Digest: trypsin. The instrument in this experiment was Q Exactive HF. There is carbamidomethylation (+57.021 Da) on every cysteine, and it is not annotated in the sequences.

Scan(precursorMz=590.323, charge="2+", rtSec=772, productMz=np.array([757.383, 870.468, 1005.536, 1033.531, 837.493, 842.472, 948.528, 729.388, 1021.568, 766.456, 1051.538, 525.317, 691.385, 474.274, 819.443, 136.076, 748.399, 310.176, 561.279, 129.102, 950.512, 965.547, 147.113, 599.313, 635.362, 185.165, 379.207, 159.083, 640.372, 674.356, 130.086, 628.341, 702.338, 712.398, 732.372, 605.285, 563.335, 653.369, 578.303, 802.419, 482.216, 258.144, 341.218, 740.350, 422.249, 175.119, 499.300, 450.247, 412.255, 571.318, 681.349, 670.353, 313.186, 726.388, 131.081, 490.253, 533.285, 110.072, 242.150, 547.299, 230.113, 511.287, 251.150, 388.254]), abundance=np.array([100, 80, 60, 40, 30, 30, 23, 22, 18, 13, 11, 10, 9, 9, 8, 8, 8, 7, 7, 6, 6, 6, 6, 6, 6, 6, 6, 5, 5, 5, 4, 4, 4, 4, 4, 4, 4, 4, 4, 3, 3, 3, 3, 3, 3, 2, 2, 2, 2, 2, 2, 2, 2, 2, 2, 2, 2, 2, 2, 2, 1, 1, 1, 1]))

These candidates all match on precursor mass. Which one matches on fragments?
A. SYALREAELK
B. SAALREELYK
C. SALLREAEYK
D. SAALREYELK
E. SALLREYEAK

Answer: B

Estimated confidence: 99%
Interpreted peaks: 147.113 = y(1) +K, 310.176 = y(2) +Y, 681.349 = y(5) +EEL, 1021.568 = y(8) +ALR, 511.287 = y(8) 2+, 230.113 = b(3) +SAA, 499.300 = b(5) +LR, 628.341 = b(6) +E, 757.383 = b(7) +E, 870.468 = b(8) +L, 1033.531 = b(9) +Y, 129.102 = y(1)-H2O, 130.086 = y(1)-NH3, 819.443 = y(6)-H2O, 740.350 = b(7)-NH3, 131.081 = a(2), 729.388 = a(7), 842.472 = a(8), 1005.536 = a(9), 136.076 = imm(Y)
Another precursor seems to contribute: VLQAIQHIQK (2+), giving 341.218 = b(3), 388.254 = y(3), 412.255 = b(4), 525.317 = y(4), 653.369 = y(5), 766.456 = y(6), 837.493 = y(7), 965.547 = y(8)